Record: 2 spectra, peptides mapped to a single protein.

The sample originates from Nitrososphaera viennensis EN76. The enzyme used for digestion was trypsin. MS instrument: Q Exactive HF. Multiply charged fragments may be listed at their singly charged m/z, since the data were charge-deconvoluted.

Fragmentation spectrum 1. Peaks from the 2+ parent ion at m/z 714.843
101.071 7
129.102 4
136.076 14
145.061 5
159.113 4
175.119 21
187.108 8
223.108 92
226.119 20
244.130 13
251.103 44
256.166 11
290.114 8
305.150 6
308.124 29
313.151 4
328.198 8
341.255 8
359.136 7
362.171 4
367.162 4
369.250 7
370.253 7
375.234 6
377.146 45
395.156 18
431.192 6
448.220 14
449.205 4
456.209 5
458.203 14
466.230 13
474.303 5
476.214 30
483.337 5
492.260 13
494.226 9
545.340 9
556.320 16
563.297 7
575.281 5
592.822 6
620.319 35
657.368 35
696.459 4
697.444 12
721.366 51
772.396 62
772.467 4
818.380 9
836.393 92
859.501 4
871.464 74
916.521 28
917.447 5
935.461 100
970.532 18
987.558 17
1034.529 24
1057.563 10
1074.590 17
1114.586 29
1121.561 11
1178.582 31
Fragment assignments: y9 = 935.461, y8 = 836.393, a2 = 223.108, y9-CH4SO = 871.464, y8-CH4SO = 772.396, y7 = 721.366, b4-H2O = 377.146, b2 = 251.103, y7-CH4SO = 657.368, y6 = 620.319, y12 = 1178.582, b5-H2O = 476.214, y12-CH4SO = 1114.586, b3 = 308.124, y10 = 1034.529, y1 = 175.119, internal GSV-H2O = 226.119, b4 = 395.156, y10-CH4SO = 970.532, y6-CH4SO = 556.320, imm. Y = 136.076, internal GSV = 244.130, a5 = 466.230, y4 = 492.260, y11 = 1121.561, y11-CH4SO = 1057.563, y8-H2O = 818.380, b5 = 494.226, internal SV = 187.108, b3-H2O = 290.114, y5 = 563.297, y9-H2O = 917.447, internal GS = 145.061, b6-H2O = 575.281, internal SV-CO = 159.113, a4 = 367.162
Candidates:
1) SYGSVVDTGAGM[+15.9949]LR | very high

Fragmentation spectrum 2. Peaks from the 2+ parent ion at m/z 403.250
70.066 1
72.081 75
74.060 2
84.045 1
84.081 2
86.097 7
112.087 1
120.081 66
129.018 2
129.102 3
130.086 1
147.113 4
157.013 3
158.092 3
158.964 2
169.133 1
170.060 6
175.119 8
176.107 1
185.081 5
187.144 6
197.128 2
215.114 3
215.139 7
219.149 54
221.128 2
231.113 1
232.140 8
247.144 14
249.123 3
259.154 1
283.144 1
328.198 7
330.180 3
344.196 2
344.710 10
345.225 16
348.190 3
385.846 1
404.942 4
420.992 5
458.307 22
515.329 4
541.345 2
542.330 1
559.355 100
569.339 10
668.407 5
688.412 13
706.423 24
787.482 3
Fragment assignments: y5 = 559.355, imm. V = 72.081, imm. F = 120.081, a2 = 219.149, y6 = 706.423, y4 = 458.307, y3 = 345.225, b2 = 247.144, y6-H2O = 688.412, y6-H2O++ = 344.710, y1 = 175.119, y2 = 232.140, y3-NH3 = 328.198, imm. L/I = 86.097, internal TL = 215.139, internal TL-CO = 187.144, y2-NH3 = 215.114, internal FT = 249.123, b3-H2O = 330.180, b3 = 348.190, y1-NH3 = 158.092, internal FT-CO = 221.128, y5-H2O = 541.345, imm. T = 74.060, internal TL-H2O = 197.128, imm. R-NH3 = 112.087, internal FT-H2O = 231.113, y5-NH3 = 542.330
Candidates:
1) VFTLLGR | very high

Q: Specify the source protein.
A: ABC efflux transporter, ATP-binding protein (NVIE_006460, A0A060HHQ7).

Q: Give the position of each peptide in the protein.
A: VFTLLGR (33-39), SYGSVVDTGAGMLR (247-260).

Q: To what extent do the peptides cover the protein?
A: 7% of the sequence (21 out of 303 residues).